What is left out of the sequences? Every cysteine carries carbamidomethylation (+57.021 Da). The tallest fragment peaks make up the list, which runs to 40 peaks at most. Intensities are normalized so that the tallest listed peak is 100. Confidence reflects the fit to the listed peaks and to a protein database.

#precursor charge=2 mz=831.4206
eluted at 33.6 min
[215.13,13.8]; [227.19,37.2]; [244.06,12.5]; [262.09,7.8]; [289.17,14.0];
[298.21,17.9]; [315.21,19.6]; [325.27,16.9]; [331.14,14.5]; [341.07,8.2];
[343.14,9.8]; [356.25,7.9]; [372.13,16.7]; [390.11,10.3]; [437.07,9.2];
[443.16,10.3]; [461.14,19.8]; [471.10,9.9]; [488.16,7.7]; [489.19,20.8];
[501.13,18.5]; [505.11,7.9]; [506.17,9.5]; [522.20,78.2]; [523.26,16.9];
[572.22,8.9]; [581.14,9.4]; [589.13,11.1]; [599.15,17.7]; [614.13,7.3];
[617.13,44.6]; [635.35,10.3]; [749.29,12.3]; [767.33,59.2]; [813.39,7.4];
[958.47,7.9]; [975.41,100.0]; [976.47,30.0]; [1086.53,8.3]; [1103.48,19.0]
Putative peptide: IIATCQPENIPSYR
Probability correct: 0.99
Modified residues: only the fixed ones
Precursor mass error: +1.4 ppm
Backbone bonds with an ion: 7 of 13
Taxon: Bacillus subtilis
Residues whose order the peaks leave open: T4-C5, P7-E8, P11-R14
Matched peaks: 522.20 (y(4)) | 635.35 (y(5)) | 749.29 (y(6)) | 975.41 (y(8)) | 488.16 (y(8)^2) | 1103.48 (y(9)) | 227.19 (b(2)) | 298.21 (b(3)) | 505.11 (y(4)-NH3) | 958.47 (y(8)-NH3) | 1086.53 (y(9)-NH3) | 767.33 (b(7)-NH3) | 523.26 (y(4) iso1) | 976.47 (y(8) iso1)

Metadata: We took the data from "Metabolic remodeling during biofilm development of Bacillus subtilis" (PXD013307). Sample organism: Bacillus subtilis subsp. subtilis NCIB 3610 = ATCC 6051 = DSM 10. Experimental condition: strain: NCIB 3610; material: pellicle biofilm cells; time: 32 h. The proteins were cleaved with trypsin. Fragmentation: HCD. Fragments were measured at unit resolution, so match them within 0.5 m/z.